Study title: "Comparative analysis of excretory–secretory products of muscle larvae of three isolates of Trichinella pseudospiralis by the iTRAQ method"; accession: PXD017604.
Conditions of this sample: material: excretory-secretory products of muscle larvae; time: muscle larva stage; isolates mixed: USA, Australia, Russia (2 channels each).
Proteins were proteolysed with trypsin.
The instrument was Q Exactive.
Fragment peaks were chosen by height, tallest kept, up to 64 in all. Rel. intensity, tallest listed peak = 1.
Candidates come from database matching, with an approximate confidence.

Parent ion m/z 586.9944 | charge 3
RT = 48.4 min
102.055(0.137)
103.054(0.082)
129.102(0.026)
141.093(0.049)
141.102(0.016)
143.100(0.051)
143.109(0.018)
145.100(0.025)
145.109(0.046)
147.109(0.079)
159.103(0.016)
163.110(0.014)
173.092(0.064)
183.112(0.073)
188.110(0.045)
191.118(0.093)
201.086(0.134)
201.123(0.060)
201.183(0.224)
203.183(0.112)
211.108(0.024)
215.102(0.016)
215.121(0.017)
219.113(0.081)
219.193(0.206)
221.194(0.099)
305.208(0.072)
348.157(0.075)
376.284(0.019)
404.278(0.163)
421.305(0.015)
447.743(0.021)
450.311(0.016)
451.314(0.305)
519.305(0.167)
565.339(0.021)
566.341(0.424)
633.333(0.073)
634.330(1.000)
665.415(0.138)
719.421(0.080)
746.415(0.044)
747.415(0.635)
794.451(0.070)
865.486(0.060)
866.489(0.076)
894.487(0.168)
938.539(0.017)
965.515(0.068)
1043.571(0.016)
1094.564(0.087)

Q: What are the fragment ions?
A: y1 at 451.31, y2 at 566.34, y3 at 665.42, y4 at 794.45, y5 at 865.49, b1 at 404.28, b2 at 519.31, b3 at 634.33, b4 at 747.42, b5 at 894.49, b6 at 965.52, b7 at 1094.56, a1 at 376.28, a4 at 719.42, a5 at 866.49, int AE-CO at 173.09, int FA-CO at 191.12, int AE at 201.09, int VD at 215.10, int FA at 219.11, E immonium at 102.06

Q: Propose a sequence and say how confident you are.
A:
  (itraq8)-VDDIFAEVDK(itraq8) [near certain]

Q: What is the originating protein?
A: adenylate kinase (F38B2.4, A0A0V1FX94), residues 268 to 277.

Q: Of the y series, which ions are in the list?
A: y1, y2, y3, y4 and y5.